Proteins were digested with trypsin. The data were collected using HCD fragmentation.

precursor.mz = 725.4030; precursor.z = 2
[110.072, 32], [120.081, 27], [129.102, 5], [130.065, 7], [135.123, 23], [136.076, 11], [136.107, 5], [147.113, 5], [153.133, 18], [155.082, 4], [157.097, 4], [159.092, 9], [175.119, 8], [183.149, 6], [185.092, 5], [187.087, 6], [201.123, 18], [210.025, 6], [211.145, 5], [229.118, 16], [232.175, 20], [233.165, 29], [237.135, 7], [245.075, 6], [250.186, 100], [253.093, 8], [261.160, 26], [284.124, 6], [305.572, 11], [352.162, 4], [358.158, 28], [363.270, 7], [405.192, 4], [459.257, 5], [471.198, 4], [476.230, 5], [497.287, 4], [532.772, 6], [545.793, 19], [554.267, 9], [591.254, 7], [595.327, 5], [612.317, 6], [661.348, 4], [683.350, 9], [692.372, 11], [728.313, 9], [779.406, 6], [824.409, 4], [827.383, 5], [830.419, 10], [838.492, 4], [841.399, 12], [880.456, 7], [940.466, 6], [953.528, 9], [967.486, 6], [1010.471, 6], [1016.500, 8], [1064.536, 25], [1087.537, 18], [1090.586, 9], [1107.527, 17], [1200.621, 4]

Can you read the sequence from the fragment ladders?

The neutral mass of the precursor (m/z 725.4030, 2+) is 1448.791 Da.

y series from the C-terminal end, starting value H2O + H+ (19.018):
y1 153.133: +134.115 = K(+6.02)
y2 250.186: +97.053 = P
y3 363.270: +113.084 = L/I
y? 838.492: +475.222 = residues left unassigned
y? 953.528: +115.036 = D
y? 1090.586: +137.058 = H
MH+ exceeds the last y ion by 359.21, corresponding to residues left unassigned

The b ions, taken from the N-terminus, build up from a proton (1.007):
b2 261.160: +260.153 = a gap that could be F + L/I
b4 497.287: +236.127 = a gap that could be H + V
b5 612.317: +115.030 = D
b6 683.350: +71.033 = A
b7 830.419: +147.069 = F
b8 1016.500: +186.081 = W
b9 1087.537: +71.037 = A
b10 1200.621: +113.084 = L/I
From the last b ion up to MH+ less water: 231.17 = residues left unassigned

From b 261.160, y 1090.586 and the neutral mass: 99.06 = V

These singly charged ions give only part of the sequence: <gap 260.153>VHDAFWALPK[Label:13C(6)]. L = Leu or Ile.

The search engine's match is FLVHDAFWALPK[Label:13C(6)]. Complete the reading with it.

FL accounts for the 260.153 gap (calc. 260.152).
The whole peptide comes to 1448.791 Da, against 1448.791 measured.

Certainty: 0.99
Peak assignments: 250.186: y_2; 110.072: Imm-H; 233.165: a_2; 120.081: Imm-F; 261.160: b_2; 135.123: y_1-H2O; 232.175: y_2-H2O; 545.793: y_9^2+; 153.133: y_1; 1087.537: b_9; 830.419: b_7; 953.528: y_8; 159.092: Imm-W; 683.350: b_6; 1090.586: y_9; 253.093: int(HD); 1016.500: b_8; 237.135: int(VH); 363.270: y_3; 612.317: b_5; 183.149: int(LP-CO); 136.107: y_1-NH3; 595.327: y_10^2+; 476.230: int(AFWA); 211.145: int(LP); 471.198: int(HDAF); 1200.621: b_10; 405.192: int(AFW); 838.492: y_7; 497.287: b_4; 352.162: int(VHD)